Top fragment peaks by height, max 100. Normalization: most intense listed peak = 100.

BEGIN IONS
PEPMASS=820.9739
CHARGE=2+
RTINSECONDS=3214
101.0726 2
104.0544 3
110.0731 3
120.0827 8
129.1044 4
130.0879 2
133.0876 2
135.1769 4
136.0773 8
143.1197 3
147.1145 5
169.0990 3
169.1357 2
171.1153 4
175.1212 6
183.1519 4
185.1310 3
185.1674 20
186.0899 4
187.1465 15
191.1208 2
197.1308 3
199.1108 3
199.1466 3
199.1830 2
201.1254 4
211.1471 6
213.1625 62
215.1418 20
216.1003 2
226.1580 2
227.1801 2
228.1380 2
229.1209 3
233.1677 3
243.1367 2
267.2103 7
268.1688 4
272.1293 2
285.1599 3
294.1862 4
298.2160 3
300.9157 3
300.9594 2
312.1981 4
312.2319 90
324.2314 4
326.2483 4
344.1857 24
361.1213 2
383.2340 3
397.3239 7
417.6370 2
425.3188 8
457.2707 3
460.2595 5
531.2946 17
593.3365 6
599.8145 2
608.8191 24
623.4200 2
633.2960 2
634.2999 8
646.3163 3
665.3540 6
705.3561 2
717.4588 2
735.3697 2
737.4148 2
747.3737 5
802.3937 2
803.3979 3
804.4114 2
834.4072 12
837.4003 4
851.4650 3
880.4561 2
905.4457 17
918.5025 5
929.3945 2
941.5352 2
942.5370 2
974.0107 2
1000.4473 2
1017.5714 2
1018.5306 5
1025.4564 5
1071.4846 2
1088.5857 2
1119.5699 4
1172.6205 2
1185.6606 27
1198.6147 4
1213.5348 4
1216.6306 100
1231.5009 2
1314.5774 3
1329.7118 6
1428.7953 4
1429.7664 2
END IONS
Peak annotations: y1 = 175.1212; y4 = 460.2595; y5 = 531.2946; y6 = 646.3163; y7 = 747.3737; y8 = 834.4072; y9 = 905.4457; y10 = 1018.5306; y11 = 1119.5699; y12 = 1216.6306; y12^2 = 608.8191; y13 = 1329.7118; y13^2 = 665.3540; y14 = 1428.7953; b2 = 213.1625; b3 = 312.2319; b4 = 425.3188; b6 = 623.4200; y12-18 = 1198.6147; y12-18^2 = 599.8145; a2 = 185.1674; a4 = 397.3239; AP internal = 169.0990; PT-28 internal = 171.1153; IP-28 internal = 183.1519; LA internal = 185.1310; TL-28 internal = 187.1465; TL-18 internal = 197.1308; PT internal = 199.1108; VV internal = 199.1466; IP internal = 211.1471; TL internal = 215.1418; IPT-18 internal = 294.1862; IPT internal = 312.1981; PTLA internal = 383.2340
Match: LVVIPTLASTDAPTSR, probability 99%
PTMs: none
Formula: C72H125N19O24
Cleavages seen: 12 of 15
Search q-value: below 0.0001
Protein: Glycerol dehydrogenase (C122C_1416, A0ABM9V6C1)
Position in protein: 110-125
Organism: Leuconostoc gasicomitatum

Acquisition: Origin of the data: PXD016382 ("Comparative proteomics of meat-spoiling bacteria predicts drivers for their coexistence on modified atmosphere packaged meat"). Conditions of this sample: material: bacterial cells; medium: meat simulation medium; time: exponential growth phase. Protease for the digest: trypsin. Acquisition details: instrument Q Exactive HF-X, fragmentation HCD.